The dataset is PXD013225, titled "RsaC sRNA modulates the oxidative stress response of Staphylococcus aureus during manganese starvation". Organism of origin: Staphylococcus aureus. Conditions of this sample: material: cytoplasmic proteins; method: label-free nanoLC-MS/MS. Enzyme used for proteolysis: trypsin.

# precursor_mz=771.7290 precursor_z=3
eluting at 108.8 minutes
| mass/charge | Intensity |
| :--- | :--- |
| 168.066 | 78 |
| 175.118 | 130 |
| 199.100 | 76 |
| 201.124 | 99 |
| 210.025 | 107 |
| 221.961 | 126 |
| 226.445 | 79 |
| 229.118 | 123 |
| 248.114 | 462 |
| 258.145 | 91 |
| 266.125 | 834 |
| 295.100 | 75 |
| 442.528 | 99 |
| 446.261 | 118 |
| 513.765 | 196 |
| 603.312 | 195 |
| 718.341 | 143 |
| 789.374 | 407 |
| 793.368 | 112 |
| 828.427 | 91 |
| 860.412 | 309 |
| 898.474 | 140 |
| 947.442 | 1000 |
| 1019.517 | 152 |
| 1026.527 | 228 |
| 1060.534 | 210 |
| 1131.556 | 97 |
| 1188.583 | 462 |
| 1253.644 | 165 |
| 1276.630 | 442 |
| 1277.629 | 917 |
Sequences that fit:
1. VENKNEIAQVGAISAADEEIGR - firm, 99%
Mods: none; Calculated monoisotopic mass: 2312.1608 Da; Share of listed intensity explained: 50%; Bonds covered: 12 of 21; Precursor neutral mass: 2312.165 Da
Fragment matches:
947.442  y9
1188.583  y12
789.374  y7
860.412  y8
1026.527  b9
1060.534  y10
513.765  b9++
603.312  y5
1253.644  b12
718.341  y6
898.474  b8
175.118  y1
229.118  b2
201.124  a2
1131.556  y11